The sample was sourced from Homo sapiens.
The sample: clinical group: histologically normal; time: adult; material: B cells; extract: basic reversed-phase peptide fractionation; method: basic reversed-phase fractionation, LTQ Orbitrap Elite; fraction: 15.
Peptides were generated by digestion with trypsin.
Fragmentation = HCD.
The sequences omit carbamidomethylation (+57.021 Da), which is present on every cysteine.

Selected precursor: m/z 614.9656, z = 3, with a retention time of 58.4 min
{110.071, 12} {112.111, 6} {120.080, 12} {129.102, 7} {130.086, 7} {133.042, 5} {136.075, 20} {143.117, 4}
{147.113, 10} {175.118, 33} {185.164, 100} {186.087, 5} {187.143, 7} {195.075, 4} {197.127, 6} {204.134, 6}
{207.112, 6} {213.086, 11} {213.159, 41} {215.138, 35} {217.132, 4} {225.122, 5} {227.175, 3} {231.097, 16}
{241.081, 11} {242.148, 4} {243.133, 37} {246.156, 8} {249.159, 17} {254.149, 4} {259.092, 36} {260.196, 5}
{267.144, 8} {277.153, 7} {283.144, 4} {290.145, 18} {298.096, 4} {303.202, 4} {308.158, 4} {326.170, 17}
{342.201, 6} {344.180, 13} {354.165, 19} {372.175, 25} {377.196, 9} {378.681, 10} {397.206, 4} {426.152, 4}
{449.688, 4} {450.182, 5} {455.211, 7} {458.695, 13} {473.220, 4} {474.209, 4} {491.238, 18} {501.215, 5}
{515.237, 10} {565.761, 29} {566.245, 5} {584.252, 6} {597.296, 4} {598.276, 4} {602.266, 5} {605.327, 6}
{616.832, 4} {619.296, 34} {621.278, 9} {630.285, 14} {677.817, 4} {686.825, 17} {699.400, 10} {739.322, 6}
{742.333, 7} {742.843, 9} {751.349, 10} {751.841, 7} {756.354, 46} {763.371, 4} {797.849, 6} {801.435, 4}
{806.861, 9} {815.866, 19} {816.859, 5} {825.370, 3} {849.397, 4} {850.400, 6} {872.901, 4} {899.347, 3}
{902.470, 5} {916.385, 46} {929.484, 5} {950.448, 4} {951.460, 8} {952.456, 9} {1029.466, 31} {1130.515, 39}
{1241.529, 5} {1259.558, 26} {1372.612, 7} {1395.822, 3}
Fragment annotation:
110.071,H immonium
133.042,C(cam) immonium
175.118,y1+
185.164,a2+
187.143,int TL-CO
197.127,int TL-H2O
213.086,int ET-H2O
213.159,b2+
215.138,int TL
225.122,int LE-H2O
231.097,int ET
241.081,int EE-H2O
243.133,int LE
246.156,y2+
259.092,int EE
298.096,int CH
326.170,int LET-H2O
342.201,b3+
344.180,int LET
354.165,int LEE-H2O
372.175,int LEE
377.196,y3+
378.681,y6++
426.152,int CHQ
450.182,y7-NH3++
458.695,y7++
473.220,int ELET
474.209,y4-NH3+
491.238,y4+
501.215,int EELE
515.237,y8++
565.761,y9++
602.266,y5-NH3+
619.296,y5+
621.278,y10-H2O++
630.285,y10++
677.817,y11-H2O++
686.825,y11++
739.322,y6-NH3+
742.333,y12-H2O++
751.349,y12++
756.354,y6+
806.861,y13-H2O++
815.866,y13++
916.385,y7+
1029.466,y8+
1130.515,y9+
1259.558,y10+
Suggested sequence: VLEELETLCHQNMAR 99%
Mods: only the fixed ones
Formula: C76H127N23O26S2
Theoretical neutral mass: 1841.8764 Da
Matched intensity: 73%
Backbone bonds with an ion: 13 of 14
Observed mass: 1841.875 Da